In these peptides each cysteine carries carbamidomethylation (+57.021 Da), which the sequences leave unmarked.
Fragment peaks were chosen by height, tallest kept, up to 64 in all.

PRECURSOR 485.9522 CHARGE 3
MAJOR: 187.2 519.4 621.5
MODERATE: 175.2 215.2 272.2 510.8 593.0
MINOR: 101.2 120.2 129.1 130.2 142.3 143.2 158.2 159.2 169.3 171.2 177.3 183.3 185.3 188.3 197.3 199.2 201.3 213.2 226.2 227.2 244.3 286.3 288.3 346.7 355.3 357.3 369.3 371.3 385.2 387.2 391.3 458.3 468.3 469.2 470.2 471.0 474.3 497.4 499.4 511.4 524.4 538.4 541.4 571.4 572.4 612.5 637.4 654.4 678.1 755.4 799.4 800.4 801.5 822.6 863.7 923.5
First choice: TIGFPTANLPLRR
Match probability: 99%
Next best: none close
Formula: C66H110N20O17
Monoisotopic mass: 1454.8358 Da
Backbone bonds with an ion: 7 of 12
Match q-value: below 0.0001
Annotation:
y11^2 621.5
a2 187.2
y9^2 519.4
b2 215.2
y9-18^2 or y9-17^2 510.8
y1 175.2
y10^2 593.0
b3 272.2
F immonium 120.2
y4-17 524.4
y8^2 471.0
y4 541.4
y12^2 678.1
y1-17 158.2

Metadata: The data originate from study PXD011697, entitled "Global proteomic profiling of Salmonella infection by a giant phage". Sample: Salmonella phage SPN3US. Proteolysis was carried out with trypsin. Data acquired on Orbitrap Fusion Lumos. Fragment masses are of low resolution, good to about 0.5 m/z.